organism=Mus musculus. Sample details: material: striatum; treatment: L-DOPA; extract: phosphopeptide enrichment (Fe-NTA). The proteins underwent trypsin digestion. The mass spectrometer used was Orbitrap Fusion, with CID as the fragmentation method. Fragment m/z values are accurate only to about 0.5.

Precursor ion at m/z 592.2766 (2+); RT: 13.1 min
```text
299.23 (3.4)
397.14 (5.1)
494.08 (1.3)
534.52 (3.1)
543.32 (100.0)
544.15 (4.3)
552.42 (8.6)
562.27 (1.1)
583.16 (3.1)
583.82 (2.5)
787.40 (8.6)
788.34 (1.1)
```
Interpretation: [TMT6plex]-S[Phospho]PQHYSR, 98%
Modified residues: a TMT 6/10/11-plex tag on the N-terminus and phosphorylation on S1 | Chemical formula: C45[13C]4H76N14[15N]O17P | Monoisotopic mass: 1182.5386 Da | Precursor mass error: +0.1 ppm | Matched intensity: 84% | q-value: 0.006 | Protein: Actin-binding LIM protein 2 (Ablim2, Q8BL65) | Species: Mus musculus | Precursor neutral mass: 1182.539 Da | Residues the ladder does not order: P2-Q3, H4-R7
Fragment ions:
562.27: y4
787.40: y6
397.14: b1
543.32: p-H3PO4²⁺
583.16: p-H2O²⁺
788.34: y6 13C